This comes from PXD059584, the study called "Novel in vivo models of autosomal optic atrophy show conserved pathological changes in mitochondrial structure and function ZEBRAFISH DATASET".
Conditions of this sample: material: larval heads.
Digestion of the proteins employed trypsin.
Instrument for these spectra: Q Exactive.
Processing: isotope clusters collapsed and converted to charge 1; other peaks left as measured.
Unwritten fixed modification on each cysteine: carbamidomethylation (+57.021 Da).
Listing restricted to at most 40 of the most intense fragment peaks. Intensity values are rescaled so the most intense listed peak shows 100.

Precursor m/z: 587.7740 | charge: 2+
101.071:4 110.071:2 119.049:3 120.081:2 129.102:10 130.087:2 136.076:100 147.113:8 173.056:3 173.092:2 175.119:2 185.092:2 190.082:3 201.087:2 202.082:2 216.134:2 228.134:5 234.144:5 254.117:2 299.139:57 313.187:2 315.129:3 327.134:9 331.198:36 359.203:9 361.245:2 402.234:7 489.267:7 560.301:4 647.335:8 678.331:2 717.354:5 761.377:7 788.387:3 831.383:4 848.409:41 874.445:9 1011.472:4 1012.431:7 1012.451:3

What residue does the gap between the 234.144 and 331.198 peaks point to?
Observed difference: 97.054. Matching residue: proline (P). Residue mass: 97.053.

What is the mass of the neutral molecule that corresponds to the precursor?
1173.533 Da, which is the difference m/z − 1.00728 multiplied by 2.

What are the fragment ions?
mz,ion
147.113,y1 +K
234.144,y2 +S
331.198,y3 +P
402.234,y4 +A
489.267,y5 +S
560.301,y6 +A
647.335,y7 +S
761.377,y8 +N
848.409,y9 +S
1011.472,y10 +Y
327.134,b2 +YY
129.102,y1-H2O
130.087,y1-NH3
216.134,y2-H2O
313.187,y3-H2O
831.383,y9-NH3
299.139,a2
185.092,int PS
202.082,int SN
136.076,imm(Y)

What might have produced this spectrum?
YYSNSASAPSK [99%]

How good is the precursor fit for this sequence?
Calculated m/z: 587.7724; error: +2.7 ppm.